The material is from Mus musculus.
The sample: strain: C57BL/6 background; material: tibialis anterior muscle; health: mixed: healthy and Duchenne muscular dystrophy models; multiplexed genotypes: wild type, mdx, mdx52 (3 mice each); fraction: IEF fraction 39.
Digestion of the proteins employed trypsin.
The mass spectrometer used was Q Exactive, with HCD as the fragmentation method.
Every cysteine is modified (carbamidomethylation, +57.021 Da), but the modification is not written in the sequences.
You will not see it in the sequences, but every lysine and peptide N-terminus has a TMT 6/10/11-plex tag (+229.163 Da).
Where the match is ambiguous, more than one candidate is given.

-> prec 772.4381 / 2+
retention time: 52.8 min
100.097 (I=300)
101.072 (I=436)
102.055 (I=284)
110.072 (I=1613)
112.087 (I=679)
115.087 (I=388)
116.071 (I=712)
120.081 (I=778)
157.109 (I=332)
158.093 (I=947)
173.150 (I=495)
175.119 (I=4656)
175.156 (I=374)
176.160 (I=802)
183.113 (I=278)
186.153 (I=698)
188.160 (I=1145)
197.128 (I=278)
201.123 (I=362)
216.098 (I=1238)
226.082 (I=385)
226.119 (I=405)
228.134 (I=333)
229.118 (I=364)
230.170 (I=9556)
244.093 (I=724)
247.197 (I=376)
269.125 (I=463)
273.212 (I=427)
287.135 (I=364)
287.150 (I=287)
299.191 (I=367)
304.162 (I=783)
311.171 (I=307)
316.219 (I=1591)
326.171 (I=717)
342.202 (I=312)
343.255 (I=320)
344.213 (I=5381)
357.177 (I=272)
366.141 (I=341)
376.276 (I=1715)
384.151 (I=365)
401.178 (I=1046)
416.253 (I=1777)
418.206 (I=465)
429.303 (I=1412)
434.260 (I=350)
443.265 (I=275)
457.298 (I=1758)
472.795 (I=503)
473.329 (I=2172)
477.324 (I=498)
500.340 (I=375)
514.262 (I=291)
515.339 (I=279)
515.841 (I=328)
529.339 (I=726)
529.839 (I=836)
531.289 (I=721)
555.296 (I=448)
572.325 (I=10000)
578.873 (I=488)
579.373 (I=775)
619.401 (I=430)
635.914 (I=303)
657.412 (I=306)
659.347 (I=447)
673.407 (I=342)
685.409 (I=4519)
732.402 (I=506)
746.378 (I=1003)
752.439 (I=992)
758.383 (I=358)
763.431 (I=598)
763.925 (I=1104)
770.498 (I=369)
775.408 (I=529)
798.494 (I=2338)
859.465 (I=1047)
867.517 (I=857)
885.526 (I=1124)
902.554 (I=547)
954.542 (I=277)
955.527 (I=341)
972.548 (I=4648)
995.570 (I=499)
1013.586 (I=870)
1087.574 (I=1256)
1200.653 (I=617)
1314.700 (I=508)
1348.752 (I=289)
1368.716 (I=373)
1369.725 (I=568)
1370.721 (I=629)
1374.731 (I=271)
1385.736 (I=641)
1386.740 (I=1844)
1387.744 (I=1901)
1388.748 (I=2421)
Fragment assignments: 175.119 [y(1) +R], 304.162 [y(2) +E], 418.206 [y(3) +N], 531.289 [y(4) +L], 659.347 [y(5) +Q], 746.378 [y(6) +S], 859.465 [y(7) +L], 972.548 [y(8) +L], 1087.574 [y(9) +D], 1200.653 [y(10) +L], 344.213 [b(1) +N], 457.298 [b(2) +L], 572.325 [b(3) +D], 685.409 [b(4) +L], 798.494 [b(5) +L], 885.526 [b(6) +S], 1013.586 [b(7) +Q], 157.109 [y(1)-H2O], 158.093 [y(1)-NH3], 287.135 [y(2)-NH3], 401.178 [y(3)-NH3], 514.262 [y(4)-NH3], 954.542 [y(8)-H2O], 955.527 [y(8)-NH3], 555.296 [b(3)-NH3], 867.517 [b(6)-H2O], 995.570 [b(7)-H2O], 316.219 [a(1)], 429.303 [a(2)], 657.412 [a(4)], 770.498 [a(5)], 763.431 [precursor-H2O++], 763.925 [precursor-NH3++], 183.113 [int. LS-H2O], 201.123 [int. LS], 216.098 [int. SQ], 226.082 [int. NE-H2O], 228.134 [int. LN], 229.118 [int. LD], 244.093 [int. NE], 342.202 [int. LDL], 357.177 [int. LNE], 101.072 [imm. Q], 102.055 [imm. E], 112.087 [imm. R-NH3], 230.170 [intact tag]
Candidates:
- NLDLLSQLNER - confident, 99%
Modifications: only the fixed ones | Molecular formula: C63[13C]4H115N18[15N]O22 | Precursor error: +3.1 ppm | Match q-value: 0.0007 | Protein match: Rab5 GDP/GTP exchange factor (Rabgef1, Q9JM13) | Location: 413-423 | Measured neutral mass: 1542.862 Da | Residues whose order the peaks leave open: none